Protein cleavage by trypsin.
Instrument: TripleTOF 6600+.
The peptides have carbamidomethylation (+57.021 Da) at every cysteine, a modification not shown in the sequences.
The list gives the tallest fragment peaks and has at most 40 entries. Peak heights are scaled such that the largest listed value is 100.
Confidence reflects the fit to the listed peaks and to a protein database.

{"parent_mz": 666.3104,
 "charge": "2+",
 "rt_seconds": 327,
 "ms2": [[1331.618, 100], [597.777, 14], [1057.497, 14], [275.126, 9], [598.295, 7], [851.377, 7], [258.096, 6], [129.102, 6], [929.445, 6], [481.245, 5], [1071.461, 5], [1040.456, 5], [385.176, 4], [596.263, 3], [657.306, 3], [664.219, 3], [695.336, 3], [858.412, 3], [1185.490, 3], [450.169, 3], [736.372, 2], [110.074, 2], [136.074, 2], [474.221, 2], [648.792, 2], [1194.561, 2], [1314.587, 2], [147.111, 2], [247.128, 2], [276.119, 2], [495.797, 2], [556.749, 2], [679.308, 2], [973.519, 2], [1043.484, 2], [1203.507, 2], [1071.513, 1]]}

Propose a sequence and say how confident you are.
1. HHQAYVDGYNK (very high)

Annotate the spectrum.
imm H at 110.07 | y1-H2O+ at 129.10 | imm Y at 136.07 | y1+ at 147.11 | a2+ at 247.13 | b2+ at 275.13 | b3-H2O+ at 385.18 | b4+ at 474.22 | y4+ at 481.25 | y5+ at 596.26 | y10++ at 597.78 | p-H2O++ at 657.31 | y6+ at 695.34 | b7+ at 851.38 | y7+ at 858.41 | y8+ at 929.45 | y9-NH3+ at 1040.46 | y9+ at 1057.50 | b9+ at 1071.46 | b10+ at 1185.49 | y10+ at 1194.56 | p+ at 1331.62

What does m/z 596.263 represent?
m/z 596.263, ion y5+, the last 5 residues (DGYNK), charge 1+.

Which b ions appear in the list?
b2, b4, b7, b9 and b10.

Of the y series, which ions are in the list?
y1, y4, y5, y6, y7, y8, y9 and y10.

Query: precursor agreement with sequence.
Error in ppm: +0.6 (calculated m/z 666.3100).